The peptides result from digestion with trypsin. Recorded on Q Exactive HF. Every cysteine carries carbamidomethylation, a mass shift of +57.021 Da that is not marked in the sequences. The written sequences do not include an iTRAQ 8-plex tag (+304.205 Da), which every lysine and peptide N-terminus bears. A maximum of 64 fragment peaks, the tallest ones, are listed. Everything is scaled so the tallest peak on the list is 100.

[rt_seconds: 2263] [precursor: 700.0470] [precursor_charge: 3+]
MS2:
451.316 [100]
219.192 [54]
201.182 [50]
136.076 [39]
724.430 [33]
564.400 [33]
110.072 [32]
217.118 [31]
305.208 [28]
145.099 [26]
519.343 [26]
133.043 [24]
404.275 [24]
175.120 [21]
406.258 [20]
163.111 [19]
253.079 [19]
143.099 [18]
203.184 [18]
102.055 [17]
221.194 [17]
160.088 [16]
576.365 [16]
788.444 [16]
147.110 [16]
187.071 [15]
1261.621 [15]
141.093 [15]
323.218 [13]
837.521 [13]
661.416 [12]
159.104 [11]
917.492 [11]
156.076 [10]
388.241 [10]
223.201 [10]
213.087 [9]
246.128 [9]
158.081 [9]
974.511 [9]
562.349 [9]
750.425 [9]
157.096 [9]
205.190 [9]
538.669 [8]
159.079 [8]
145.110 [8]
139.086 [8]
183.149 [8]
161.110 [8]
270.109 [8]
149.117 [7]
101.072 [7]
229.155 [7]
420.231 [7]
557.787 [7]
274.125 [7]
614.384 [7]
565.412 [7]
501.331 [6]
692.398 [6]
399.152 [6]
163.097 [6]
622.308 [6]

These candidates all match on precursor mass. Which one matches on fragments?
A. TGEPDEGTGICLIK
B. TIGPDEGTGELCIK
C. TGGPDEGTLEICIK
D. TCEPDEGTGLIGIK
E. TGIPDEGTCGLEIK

TIGPDEGTGELCIK, choice B.

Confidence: near certain
Identified fragments:
102.055  immonium E
133.043  immonium C(cam)
270.109  int(GPD)
399.152  int(GPDE)
406.258  b1
451.316  y1
501.331  b2-18
519.343  b2
564.400  y2
576.365  b3
724.430  y3
788.444  b5
837.521  y4
917.492  b6
974.511  b7
1261.621  b10